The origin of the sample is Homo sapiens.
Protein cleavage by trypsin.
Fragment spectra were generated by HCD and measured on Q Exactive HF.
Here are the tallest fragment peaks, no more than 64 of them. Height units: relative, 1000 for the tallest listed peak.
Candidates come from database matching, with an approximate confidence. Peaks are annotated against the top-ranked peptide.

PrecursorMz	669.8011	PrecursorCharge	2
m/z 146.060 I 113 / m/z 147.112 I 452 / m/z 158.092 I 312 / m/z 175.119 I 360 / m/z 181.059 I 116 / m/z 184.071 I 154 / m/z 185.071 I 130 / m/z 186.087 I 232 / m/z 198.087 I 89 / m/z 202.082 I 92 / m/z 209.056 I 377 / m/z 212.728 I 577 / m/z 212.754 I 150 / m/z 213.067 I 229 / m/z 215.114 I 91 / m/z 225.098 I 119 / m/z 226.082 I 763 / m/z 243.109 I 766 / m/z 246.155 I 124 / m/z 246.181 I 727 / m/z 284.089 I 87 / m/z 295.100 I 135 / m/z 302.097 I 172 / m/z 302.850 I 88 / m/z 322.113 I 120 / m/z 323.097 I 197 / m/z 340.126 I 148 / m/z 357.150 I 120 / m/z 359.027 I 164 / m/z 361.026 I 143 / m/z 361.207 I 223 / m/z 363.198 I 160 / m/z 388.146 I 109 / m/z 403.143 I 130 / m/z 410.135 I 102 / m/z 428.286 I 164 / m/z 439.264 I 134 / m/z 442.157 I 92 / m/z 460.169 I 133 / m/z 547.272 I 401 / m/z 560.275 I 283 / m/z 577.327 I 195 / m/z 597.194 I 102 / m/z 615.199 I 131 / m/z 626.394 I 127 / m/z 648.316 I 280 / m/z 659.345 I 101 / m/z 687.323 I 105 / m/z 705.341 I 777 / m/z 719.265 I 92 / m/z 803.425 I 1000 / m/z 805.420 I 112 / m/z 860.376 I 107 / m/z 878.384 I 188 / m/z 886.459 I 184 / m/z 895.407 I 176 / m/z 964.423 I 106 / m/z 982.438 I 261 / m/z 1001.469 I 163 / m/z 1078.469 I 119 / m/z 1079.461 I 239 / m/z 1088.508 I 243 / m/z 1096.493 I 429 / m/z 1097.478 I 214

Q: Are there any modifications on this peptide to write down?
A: Yes. To report: oxidation to kynurenine on W5.

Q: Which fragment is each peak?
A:
- y1 +K, 147.112
- y2 +V, 246.181
- y3 +D, 361.207
- y5 +GE, 547.272
- y6 +T, 648.316
- y7 +G, 705.341
- y8 +W[Trp->Kynurenin], 895.407
- y9 +S, 982.438
- y10 +N, 1096.493
- b2 +NQ, 243.109
- b3 +N, 357.150
- y7-H2O, 687.323
- y8-NH3, 878.384
- y9-H2O, 964.423
- y10-H2O, 1078.469
- y10-NH3, 1079.461
- b2-H2O, 225.098
- b2-NH3, 226.082
- b3-NH3, 340.126
- a2, 215.114
- int. NS-H2O, 184.071
- int. NS, 202.082
- int. GED-H2O, 284.089
- int. GED, 302.097
- int. TGED, 403.143

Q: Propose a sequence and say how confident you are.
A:
1) NQNSW[Trp->Kynurenin]GTGEDVK - 90%

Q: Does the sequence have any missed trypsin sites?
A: Zero.

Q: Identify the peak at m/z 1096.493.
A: m/z 1096.493 is due to y10, that is, the last 10 residues (NSWGTGEDVK), charge 1+.

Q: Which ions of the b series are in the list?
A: b2 and b3.